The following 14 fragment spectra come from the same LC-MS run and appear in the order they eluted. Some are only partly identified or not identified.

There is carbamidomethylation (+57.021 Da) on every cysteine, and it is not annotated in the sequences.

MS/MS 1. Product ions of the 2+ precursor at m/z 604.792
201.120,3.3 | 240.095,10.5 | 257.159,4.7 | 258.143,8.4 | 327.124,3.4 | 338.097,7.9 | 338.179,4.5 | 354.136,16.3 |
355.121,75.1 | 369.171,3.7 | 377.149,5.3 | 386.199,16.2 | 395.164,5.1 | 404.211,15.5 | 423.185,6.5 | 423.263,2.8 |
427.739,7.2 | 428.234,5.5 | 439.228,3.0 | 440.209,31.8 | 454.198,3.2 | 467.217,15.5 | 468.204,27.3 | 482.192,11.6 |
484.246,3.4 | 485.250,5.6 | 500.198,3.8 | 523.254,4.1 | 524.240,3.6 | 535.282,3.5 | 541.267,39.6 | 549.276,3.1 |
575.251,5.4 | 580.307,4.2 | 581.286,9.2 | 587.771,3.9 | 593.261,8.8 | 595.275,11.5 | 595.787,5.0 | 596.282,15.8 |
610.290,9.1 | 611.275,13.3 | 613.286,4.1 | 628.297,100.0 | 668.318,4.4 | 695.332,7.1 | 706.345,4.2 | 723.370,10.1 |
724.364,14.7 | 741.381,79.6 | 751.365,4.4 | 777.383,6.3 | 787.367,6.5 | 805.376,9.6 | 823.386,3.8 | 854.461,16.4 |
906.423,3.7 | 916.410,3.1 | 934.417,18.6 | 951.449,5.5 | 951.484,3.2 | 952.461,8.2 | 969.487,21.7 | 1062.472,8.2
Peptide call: [Glu->pyro-Glu]-EQDLLSHEQK (90%)
Mods: cyclisation to pyroglutamate on the N-terminus; Monoisotopic mass: 1207.5833 Da; Intensity explained: 85%; Bond coverage: 9 of 9
Fragment ions: int. LS at 201.120, b2 at 240.095, y2-H2O at 257.159, y2-NH3 at 258.143, a3 at 327.124, b3-NH3 at 338.097, int. LSH at 338.179, int. SHE at 354.136, b3 at 355.121, y3-H2O at 386.199, int. HEQ at 395.164, y3 at 404.211, y7^2 at 427.739, a4 at 440.209, int. LSHE at 467.217, b4 at 468.204, int. SHEQ at 482.192, y8^2 at 485.250, y4-H2O at 523.254, y4-NH3 at 524.240, y4 at 541.267, y9^2 at 549.276, b5 at 581.286, p-H2O^2 at 595.787, p-NH3^2 at 596.282, y5-H2O at 610.290, y5-NH3 at 611.275, y5 at 628.297, b6 at 668.318, y6-H2O at 723.370, y6 at 741.381, a7 at 777.383, b7-H2O at 787.367, b7 at 805.376, y7 at 854.461, a8 at 906.423, b8-H2O at 916.410, b8 at 934.417, y8-H2O at 951.484, y8-NH3 at 952.461, y8 at 969.487, b9 at 1062.472

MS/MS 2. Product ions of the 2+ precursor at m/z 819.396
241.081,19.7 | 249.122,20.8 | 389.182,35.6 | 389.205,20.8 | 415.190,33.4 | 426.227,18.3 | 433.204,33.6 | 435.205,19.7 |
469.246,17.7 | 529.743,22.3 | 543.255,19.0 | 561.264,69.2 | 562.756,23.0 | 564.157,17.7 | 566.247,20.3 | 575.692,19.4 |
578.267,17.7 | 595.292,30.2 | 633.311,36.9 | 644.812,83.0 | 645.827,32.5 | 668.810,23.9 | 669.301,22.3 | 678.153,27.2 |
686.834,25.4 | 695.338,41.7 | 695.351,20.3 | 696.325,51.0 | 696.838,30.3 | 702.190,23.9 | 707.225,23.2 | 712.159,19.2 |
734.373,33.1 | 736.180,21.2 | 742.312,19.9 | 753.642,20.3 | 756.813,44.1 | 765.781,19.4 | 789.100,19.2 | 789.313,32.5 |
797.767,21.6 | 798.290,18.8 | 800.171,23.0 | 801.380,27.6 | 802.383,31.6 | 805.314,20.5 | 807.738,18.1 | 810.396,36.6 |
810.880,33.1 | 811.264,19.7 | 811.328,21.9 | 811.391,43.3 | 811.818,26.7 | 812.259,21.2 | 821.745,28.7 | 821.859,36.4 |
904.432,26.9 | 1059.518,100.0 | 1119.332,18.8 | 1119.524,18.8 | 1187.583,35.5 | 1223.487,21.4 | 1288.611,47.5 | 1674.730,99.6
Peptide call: TFTTQET[Dehydrated]ITNAETAK (25%); TFTTQE[Dehydrated]TITNAETAK (15%); anything else (60%)
Same sequence; the site is what is uncertain.
Fragment ions (top candidate): b2 at 249.122, b4-H2O at 433.204, b5-H2O at 561.264, y6 at 633.311, y12^2 at 644.812, y13-NH3^2 at 686.834, y13^2 at 695.351, y7 at 734.373, p-H2O^2 at 810.396, p-NH3^2 at 810.880, b8 at 904.432, y10 at 1059.518, b10 at 1119.524, y11 at 1187.583, y12 at 1288.611

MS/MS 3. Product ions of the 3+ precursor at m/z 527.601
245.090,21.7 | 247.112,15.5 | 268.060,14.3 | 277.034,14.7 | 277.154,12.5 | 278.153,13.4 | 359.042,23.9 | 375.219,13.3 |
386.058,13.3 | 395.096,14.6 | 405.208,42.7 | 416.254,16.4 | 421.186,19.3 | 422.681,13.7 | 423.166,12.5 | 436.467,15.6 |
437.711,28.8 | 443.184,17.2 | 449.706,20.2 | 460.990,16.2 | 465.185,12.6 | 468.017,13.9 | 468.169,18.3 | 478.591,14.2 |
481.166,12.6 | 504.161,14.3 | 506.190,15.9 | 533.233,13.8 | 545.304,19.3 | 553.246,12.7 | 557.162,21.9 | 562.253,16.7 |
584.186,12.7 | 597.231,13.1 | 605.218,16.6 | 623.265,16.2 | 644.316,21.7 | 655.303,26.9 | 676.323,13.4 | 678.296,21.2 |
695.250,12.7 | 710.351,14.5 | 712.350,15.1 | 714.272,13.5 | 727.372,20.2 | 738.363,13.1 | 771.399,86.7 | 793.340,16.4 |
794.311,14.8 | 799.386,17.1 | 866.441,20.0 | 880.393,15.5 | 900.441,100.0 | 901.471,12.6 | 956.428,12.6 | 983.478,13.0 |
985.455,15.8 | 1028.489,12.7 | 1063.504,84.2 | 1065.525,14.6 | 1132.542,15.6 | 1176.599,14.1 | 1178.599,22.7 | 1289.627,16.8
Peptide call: IYQIYEGT[Dehydrated]SQIQR (50%); IYQIYEGTS[Dehydrated]QIQR (35%); anything else (15%)
Same sequence; the site is what is uncertain.
Fragment ions (top candidate): b2 at 277.154, b3 at 405.208, y3 at 416.254, y11-NH3^2 at 644.316, y7 at 771.399, y8 at 900.441, y9 at 1063.504, y10 at 1176.599

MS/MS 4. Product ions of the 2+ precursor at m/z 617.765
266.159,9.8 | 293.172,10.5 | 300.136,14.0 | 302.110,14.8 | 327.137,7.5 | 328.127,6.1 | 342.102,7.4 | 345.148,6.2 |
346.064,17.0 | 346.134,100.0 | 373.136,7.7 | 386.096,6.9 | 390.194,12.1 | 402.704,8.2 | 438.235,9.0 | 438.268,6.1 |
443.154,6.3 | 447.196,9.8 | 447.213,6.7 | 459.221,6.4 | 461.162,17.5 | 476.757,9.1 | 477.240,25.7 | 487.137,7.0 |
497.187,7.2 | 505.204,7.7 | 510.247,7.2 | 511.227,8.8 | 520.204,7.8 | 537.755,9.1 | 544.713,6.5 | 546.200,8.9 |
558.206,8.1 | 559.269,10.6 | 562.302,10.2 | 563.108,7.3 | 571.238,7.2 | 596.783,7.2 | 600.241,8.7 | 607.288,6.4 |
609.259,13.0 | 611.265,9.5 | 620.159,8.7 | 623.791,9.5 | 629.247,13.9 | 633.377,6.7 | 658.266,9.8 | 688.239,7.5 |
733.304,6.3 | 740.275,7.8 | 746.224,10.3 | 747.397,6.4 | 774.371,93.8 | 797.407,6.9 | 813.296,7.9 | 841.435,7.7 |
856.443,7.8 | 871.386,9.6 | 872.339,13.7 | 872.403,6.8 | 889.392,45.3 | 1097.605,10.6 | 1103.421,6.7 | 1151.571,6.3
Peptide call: TN[Ammonia-loss]FDPAEWGSK (40%); anything else (60%)
Fragment ions: b3-H2O at 328.127, b3 at 346.134, b4-H2O at 443.154, y4-H2O at 459.221, b4 at 461.162, y4 at 477.240, b5 at 558.206, p-NH3^2 at 609.259, b6 at 629.247, b7-H2O at 740.275, y7 at 774.371, y8-H2O at 871.386, y8 at 889.392

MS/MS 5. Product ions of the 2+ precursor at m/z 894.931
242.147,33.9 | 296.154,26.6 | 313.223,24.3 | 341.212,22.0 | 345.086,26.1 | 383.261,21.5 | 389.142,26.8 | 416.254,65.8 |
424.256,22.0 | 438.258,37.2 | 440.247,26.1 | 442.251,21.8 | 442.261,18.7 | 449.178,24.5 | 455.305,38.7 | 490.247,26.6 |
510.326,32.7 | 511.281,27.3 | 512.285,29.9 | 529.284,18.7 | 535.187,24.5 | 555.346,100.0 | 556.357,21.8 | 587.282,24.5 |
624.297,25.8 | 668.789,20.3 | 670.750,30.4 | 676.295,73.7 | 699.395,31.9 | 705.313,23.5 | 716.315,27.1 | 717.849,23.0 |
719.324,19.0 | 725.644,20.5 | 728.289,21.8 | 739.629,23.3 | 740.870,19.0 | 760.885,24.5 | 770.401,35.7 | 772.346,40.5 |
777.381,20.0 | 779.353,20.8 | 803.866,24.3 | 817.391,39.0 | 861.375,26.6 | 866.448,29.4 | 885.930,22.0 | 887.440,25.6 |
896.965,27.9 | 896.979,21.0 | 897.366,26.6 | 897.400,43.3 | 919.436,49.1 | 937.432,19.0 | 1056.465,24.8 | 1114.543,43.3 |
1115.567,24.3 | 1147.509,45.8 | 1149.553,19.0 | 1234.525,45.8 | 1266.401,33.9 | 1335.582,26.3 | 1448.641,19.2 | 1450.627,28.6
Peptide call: AIGVLTSGGDAQGMN[Deamidated]AAVR (50%); AIGVLTSGGDAQ[Deamidated]GMNAAVR (10%); anything else (40%)
Same sequence; the site is what is uncertain.
Fragment ions (top candidate): b3 at 242.147, b4 at 341.212, int. IGVL at 383.261, int. MN[Deamidated]AA at 389.142, y4 at 416.254, b6 at 555.346, b8 at 699.395, y15-NH3^2 at 716.315, p-H2O^2 at 885.930, y12 at 1147.509, y13 at 1234.525, y14 at 1335.582, y15 at 1448.641

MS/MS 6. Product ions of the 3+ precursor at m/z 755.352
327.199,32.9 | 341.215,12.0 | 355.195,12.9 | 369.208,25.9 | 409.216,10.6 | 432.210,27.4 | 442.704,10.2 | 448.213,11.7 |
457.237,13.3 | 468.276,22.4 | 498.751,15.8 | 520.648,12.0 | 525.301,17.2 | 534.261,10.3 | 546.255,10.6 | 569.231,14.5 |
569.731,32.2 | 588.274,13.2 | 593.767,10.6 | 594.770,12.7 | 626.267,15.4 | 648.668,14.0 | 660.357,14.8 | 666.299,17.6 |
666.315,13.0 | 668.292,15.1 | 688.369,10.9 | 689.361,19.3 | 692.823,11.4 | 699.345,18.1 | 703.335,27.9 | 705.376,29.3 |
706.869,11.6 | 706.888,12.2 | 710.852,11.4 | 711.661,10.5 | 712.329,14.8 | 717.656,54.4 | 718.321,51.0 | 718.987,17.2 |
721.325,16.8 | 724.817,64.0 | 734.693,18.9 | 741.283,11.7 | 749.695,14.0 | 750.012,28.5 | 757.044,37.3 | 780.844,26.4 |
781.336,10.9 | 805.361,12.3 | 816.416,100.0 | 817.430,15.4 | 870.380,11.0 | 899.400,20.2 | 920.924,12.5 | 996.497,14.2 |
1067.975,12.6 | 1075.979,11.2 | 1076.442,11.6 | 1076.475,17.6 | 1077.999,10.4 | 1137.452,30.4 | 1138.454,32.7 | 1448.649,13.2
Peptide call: IPSAVGYQPTLAT[Dehydrated]DM[Oxidation]GTMQER (20%); IPSAVGYQPTLATD[Dehydrated]M[Oxidation]GTMQER (15%); anything else (65%)
Same sequence; the site is what is uncertain.
Fragment ions (top candidate): a4 at 341.215, int. PSAV at 355.195, b4 at 369.208, y3 at 432.210, int. VGYQ at 448.213, b5 at 468.276, b6 at 525.301, y10^2 at 569.231, b7 at 688.369, y13-CH4SO^2 at 692.823, y20^3 at 717.656, y6 at 721.325, y13^2 at 724.817, b8 at 816.416, y15^2 at 870.380, b10-H2O at 996.497, y20^2 at 1075.979, y20^2 iso1 at 1076.475, y10 at 1137.452, y10 iso1 at 1138.454, y13 at 1448.649

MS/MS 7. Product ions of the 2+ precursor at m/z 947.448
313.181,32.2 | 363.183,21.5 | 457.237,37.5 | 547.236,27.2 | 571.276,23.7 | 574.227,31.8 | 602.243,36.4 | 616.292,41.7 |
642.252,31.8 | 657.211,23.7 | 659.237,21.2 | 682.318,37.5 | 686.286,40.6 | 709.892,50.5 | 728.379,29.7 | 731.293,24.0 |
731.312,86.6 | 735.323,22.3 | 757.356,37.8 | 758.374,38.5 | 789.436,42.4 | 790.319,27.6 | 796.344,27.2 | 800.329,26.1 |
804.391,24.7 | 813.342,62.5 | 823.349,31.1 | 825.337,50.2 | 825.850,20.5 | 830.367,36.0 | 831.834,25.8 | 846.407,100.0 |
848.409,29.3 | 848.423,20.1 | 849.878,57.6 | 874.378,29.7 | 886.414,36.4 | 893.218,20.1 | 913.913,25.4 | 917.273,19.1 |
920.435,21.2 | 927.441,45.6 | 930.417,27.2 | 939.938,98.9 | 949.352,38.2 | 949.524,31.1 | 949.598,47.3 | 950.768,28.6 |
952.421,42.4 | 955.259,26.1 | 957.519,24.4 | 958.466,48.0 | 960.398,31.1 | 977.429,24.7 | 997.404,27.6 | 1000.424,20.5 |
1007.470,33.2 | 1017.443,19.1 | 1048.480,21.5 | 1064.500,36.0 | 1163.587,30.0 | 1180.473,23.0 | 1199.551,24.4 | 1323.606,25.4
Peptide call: K[Carbamyl]LGDNCVFAPADVTSEK (40%); anything else (60%)
Fragment ions: y3 at 363.183, b4 at 457.237, b5 at 571.276, b6 at 731.312, b14-H2O^2 at 757.356, y15-H2O^2 at 796.344, b7-NH3 at 813.342, b7 at 830.367, y8 at 846.407, b16^2 at 874.378, b8-NH3 at 960.398, b8 at 977.429, b9 at 1048.480, y10 at 1064.500, y11 at 1163.587, b11-NH3 at 1199.551, y12 at 1323.606

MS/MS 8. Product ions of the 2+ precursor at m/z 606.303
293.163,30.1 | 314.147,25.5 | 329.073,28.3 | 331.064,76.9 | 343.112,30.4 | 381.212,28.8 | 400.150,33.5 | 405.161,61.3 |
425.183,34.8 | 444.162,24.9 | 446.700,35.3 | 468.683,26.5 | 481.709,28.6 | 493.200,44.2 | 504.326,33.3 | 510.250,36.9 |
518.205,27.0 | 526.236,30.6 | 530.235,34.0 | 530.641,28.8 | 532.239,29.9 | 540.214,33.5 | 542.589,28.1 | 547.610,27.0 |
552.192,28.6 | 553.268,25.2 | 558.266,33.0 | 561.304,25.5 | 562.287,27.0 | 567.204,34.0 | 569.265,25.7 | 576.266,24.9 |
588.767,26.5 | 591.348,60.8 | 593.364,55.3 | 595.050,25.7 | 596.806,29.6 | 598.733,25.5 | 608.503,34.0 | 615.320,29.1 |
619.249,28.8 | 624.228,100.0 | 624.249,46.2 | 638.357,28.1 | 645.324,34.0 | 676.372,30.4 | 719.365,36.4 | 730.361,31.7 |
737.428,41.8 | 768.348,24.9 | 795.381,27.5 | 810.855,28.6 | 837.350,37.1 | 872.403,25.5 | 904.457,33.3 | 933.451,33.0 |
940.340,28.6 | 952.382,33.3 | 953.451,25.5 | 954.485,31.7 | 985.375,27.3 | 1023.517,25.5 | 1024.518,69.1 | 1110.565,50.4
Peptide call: TSTDVDIVFSK (65%); anything else (35%)
Fragment ions: y3 at 381.212, b4 at 405.161, y5 at 593.364, b6 at 619.249, y10 at 1110.565

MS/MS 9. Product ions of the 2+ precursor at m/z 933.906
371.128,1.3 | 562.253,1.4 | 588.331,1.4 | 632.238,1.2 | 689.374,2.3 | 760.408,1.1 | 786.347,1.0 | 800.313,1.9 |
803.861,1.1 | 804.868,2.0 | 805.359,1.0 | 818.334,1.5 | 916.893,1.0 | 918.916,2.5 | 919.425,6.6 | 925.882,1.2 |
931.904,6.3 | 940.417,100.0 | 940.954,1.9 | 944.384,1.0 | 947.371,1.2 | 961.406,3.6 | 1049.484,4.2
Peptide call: EMQQDSVECATQALEK (90%)
Mods: only the fixed ones; Monoisotopic mass: 1865.8135 Da; Intensity explained: 12%; Bond coverage: 7 of 15
Fragment ions: b3-H2O at 371.128, y5 at 588.331, b5 at 632.238, y6 at 689.374, y7 at 760.408, b7-H2O at 800.313, y14^2 at 803.861, b7 at 818.334, b8 at 947.371, y9 at 1049.484

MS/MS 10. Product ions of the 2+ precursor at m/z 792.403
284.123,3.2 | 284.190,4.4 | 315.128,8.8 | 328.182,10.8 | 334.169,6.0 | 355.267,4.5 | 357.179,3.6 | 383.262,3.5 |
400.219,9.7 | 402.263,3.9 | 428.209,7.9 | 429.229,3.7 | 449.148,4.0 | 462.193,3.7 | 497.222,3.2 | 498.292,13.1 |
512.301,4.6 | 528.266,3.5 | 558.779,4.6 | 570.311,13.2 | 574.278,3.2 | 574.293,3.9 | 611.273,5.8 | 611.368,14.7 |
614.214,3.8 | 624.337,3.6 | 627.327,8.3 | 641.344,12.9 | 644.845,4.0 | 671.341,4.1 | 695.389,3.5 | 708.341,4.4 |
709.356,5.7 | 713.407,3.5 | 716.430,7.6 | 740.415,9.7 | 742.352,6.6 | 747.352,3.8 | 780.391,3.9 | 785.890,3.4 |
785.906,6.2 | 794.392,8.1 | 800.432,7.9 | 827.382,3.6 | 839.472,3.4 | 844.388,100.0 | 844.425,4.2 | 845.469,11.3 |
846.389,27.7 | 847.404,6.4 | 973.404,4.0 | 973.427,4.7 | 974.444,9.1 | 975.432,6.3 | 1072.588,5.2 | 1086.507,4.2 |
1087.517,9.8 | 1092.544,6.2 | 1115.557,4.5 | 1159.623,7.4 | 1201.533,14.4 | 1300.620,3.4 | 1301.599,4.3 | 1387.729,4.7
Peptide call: AVLVDLEPGT[Dehydrated]MDSVR (15%); AVLVDLEPGTMDS[Dehydrated]VR (10%); AVLVDLEPGTMD[Dehydrated]SVR (10%); anything else (65%)
Same sequence; the site is what is uncertain.
Fragment ions (top candidate): int. EPG at 284.123, b3 at 284.190, int. LVD at 328.182, a4 at 355.267, b4 at 383.262, b5 at 498.292, b6 at 611.368, b7 at 740.415, y7 at 747.352, y8-NH3 at 827.382, y8 at 844.388, y9 at 973.427, y10 at 1086.507, y11 at 1201.533, y12 at 1300.620

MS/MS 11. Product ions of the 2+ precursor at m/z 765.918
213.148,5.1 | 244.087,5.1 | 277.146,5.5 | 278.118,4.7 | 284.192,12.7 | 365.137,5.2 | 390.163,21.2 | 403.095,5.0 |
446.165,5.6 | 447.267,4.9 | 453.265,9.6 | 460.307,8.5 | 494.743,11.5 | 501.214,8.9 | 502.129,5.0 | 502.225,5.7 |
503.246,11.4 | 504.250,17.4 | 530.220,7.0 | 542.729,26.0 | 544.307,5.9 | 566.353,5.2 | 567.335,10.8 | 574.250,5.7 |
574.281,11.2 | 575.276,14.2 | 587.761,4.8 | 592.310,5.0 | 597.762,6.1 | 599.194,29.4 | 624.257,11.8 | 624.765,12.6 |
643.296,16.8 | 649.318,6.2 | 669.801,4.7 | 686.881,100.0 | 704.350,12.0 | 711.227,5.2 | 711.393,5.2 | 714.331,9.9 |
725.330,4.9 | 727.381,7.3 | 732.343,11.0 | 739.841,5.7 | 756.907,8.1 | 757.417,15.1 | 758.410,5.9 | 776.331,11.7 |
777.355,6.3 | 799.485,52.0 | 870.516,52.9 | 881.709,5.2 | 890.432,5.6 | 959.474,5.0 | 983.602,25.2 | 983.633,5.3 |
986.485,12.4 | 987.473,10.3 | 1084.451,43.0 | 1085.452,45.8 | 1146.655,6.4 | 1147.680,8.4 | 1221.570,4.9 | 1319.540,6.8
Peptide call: GTPEYLAPEIILSK (90%)
Mods: none; Monoisotopic mass: 1529.8341 Da; Intensity explained: 44%; Bond coverage: 6 of 13
Fragment ions: int. PEY at 390.163, int. PEII at 453.265, y4 at 460.307, int. PEYL at 503.246, b5-H2O at 530.220, int. PEYLA at 574.281, b6-H2O at 643.296, y12^2 at 686.881, a7 at 704.350, b7-H2O at 714.331, b7 at 732.343, p-H2O^2 at 756.907, y7 at 799.485, y8 at 870.516, y9 at 983.602, y10 at 1146.655

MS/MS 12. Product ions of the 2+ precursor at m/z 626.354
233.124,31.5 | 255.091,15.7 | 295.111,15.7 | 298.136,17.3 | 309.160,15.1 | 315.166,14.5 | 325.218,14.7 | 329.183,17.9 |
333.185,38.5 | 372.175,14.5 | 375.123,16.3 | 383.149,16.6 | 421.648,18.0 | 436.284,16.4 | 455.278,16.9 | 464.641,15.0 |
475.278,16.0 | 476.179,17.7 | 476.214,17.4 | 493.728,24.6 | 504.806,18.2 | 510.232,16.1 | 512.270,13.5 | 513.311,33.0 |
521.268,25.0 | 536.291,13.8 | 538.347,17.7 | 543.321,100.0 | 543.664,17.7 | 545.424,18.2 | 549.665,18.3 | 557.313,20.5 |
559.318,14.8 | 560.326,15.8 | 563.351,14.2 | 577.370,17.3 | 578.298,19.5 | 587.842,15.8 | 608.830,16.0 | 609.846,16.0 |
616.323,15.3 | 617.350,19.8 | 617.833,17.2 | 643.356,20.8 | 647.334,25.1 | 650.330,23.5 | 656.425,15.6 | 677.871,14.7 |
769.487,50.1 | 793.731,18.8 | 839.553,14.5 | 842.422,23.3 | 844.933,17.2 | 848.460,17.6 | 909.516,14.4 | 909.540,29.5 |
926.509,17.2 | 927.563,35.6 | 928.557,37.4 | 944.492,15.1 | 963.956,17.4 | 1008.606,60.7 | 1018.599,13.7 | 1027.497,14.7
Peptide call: DQVGT[Dehydrated]LLPLWK (55%); D[Dehydrated]QVGTLLPLWK (5%); anything else (40%)
Same sequence; the site is what is uncertain.
Fragment ions (top candidate): a3 at 315.166, y2 at 333.185, b4-NH3 at 383.149, y8^2 at 455.278, y9^2 at 504.806, y4 at 543.321, y10-NH3^2 at 560.326, p-H2O^2 at 617.350, p-NH3^2 at 617.833, y6 at 769.487, y8 at 909.540, y9 at 1008.606

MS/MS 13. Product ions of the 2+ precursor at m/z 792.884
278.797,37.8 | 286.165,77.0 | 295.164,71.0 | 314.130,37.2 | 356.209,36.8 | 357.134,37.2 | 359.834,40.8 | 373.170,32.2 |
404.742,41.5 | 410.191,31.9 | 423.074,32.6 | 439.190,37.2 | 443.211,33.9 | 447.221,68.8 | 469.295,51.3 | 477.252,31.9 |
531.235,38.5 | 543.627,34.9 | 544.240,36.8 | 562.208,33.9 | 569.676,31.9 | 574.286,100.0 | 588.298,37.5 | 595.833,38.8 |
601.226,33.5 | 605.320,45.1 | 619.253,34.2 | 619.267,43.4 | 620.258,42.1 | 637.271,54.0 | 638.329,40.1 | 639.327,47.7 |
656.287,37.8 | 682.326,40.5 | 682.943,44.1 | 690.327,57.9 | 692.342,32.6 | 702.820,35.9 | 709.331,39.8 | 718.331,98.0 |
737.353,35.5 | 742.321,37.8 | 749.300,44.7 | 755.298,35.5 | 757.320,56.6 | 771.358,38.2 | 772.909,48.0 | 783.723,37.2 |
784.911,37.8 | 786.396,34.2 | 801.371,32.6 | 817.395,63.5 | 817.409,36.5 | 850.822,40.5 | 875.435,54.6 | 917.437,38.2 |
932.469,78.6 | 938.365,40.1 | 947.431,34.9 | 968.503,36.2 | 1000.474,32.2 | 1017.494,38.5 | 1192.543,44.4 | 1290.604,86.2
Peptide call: DVGSPYVVESTGVYL (75%); anything else (25%)
Fragment ions: y2 at 295.164, b6 at 619.267, y6 at 639.327, b7 at 718.331, b8 at 817.409, b13 at 1290.604

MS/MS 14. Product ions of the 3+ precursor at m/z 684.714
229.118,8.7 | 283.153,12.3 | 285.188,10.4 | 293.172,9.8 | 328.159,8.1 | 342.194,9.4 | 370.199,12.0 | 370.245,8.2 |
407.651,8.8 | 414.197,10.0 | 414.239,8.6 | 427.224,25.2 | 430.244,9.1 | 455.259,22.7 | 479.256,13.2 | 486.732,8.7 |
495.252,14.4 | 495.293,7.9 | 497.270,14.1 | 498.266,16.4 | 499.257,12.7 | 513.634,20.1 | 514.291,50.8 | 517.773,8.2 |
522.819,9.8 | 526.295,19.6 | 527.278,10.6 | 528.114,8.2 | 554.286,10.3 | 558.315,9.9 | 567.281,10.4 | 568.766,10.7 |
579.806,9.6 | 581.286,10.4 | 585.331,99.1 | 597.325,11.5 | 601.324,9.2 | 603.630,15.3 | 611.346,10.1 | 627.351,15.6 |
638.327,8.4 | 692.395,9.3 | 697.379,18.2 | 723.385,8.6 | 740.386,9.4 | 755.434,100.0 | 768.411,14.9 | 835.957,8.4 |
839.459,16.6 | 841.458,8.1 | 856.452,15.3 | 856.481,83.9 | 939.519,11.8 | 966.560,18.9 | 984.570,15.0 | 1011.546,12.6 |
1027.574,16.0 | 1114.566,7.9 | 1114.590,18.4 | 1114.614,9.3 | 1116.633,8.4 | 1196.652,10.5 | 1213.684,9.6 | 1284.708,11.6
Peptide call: DLLAGGVAAAVSK[Carbamyl]TAVAPIER (90%)
Mods: carbamylation on K13; Monoisotopic mass: 2051.1375 Da; Intensity explained: 48%; Bond coverage: 13 of 20
Fragment ions: b2 at 229.118, y5^2 at 293.172, b3 at 342.194, y4-NH3 at 497.270, y4 at 514.291, b6 at 527.278, y5 at 585.331, b8 at 697.379, y7 at 755.434, b9 at 768.411, b10 at 839.459, y8 at 856.481, b20^2 at 939.519, y9 at 1027.574, y10 at 1114.614, b13 at 1196.652, y11 at 1213.684, y12 at 1284.708

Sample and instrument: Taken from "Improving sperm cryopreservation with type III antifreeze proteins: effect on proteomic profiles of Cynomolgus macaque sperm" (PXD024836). Experimental condition: organism: Macaca fascicularis; material: sperm. The peptides come from proteins digested with trypsin. Instrument for these spectra: timsTOF Pro.